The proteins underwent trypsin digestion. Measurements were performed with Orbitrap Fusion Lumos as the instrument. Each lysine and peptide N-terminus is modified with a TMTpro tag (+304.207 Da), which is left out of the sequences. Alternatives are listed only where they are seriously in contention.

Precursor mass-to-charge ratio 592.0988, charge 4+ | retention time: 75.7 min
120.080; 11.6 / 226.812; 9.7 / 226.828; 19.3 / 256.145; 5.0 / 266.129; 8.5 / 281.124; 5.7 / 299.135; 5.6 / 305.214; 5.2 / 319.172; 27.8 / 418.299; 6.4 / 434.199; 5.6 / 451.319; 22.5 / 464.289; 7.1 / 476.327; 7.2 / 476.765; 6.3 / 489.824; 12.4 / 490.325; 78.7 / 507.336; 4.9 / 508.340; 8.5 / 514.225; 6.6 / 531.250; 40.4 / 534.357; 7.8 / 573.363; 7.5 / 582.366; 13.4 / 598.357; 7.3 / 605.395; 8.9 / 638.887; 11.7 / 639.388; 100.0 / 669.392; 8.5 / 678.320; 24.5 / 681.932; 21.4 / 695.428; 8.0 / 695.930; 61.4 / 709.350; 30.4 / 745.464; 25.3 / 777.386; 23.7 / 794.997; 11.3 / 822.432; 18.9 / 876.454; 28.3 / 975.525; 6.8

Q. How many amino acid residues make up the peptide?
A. 16 residues long.

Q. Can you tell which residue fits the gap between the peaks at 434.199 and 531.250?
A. The interval measures 97.051 and matches proline (P), residue mass 97.053.

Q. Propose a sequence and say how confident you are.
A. IEKPSNIVVVFPDSGR
Posterior probability: 99%

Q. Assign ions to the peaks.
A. 120.080 is imm(F), 266.129 is y5^2, 281.124 is internal PSN-H2O, 299.135 is internal PSN, 305.214 is cleaved tag, 319.172 is y3, 418.299 is b1, 434.199 is y4, 490.325 is b3^2, 514.225 is y5-NH3, 531.250 is y5, 573.363 is b5-H2O^2, 582.366 is b5^2, 639.388 is b6^2, 678.320 is y6, 695.930 is b7^2, 745.464 is b8^2, 777.386 is y7, 794.997 is b9^2, 876.454 is y8, 975.525 is y9

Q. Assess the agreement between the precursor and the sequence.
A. Theoretical m/z = 592.0988, thus error = -0.1 ppm.

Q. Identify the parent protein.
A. Cystathionine beta-synthase (Bd3796, Q6MGX3), residues 291 to 306.